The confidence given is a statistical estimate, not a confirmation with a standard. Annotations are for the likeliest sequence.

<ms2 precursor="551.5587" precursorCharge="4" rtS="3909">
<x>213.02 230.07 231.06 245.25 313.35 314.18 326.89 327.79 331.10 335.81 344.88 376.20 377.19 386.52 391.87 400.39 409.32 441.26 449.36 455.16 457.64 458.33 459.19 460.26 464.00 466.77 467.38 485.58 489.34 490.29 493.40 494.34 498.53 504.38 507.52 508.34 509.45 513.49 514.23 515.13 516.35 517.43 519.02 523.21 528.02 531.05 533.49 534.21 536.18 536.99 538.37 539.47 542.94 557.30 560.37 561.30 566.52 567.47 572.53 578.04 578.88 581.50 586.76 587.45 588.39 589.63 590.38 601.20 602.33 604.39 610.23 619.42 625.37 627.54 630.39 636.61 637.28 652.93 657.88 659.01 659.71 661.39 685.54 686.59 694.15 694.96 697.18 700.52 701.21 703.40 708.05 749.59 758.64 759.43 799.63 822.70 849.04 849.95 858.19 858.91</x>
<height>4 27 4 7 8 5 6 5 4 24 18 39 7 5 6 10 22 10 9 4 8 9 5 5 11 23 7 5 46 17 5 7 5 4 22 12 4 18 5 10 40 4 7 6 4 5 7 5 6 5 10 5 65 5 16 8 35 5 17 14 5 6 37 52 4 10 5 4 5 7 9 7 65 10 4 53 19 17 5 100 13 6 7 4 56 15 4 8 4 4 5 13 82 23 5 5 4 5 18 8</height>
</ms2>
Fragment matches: 376.20: y1 +K(tmt); 489.34: y2 +I; 560.37: y3 +A; 661.39: y4 +T; 464.00: y6 2+ +HQ; 513.49: y7 2+ +V; 586.76: y8 2+ +F; 636.61: y9 2+ +V; 694.15: y10 2+ +D; 758.64: y11 2+ +E; 625.37: y12 3+ +K(tmt); 659.01: y13 3+ +T; 230.07: b2 +ND; 331.10: b3 +T; 344.88: b4 2+ +K(tmt); 409.32: b5 2+ +E; 516.35: b7 2+ +DV; 515.13: b11 3+; 858.19: b13 2+ +TA; 572.53: b13 3+; 610.23: b14 3+ +I; 377.19: y1 isotope; 490.29: y2 isotope; 561.30: y3 isotope
What it could be:
1. NDTK(tmt)EDVFVHQTAIK(tmt) | 0.99
PTMs: a TMT 6/10/11-plex tag on K4 and a TMT 6/10/11-plex tag on K15
Molecular formula: C92[13C]8H161N23[15N]2O30
Calculated mass: 2202.2050 Da
Mass error: +0.3 ppm
Share of listed intensity explained: 51%
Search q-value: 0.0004
Residues the ladder does not order: N1-D2, H10-Q11

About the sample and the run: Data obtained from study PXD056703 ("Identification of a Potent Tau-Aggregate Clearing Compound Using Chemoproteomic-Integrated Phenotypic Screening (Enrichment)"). Species: Homo sapiens. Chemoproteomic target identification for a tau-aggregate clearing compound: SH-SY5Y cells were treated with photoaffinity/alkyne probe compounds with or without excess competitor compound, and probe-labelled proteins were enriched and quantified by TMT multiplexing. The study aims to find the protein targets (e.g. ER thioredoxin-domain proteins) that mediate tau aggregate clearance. The proteins had been digested by trypsin. Spectra were acquired by CID fragmentation; the instrument was Orbitrap Fusion Lumos. The fragment scans are low resolution (about ±0.5 m/z).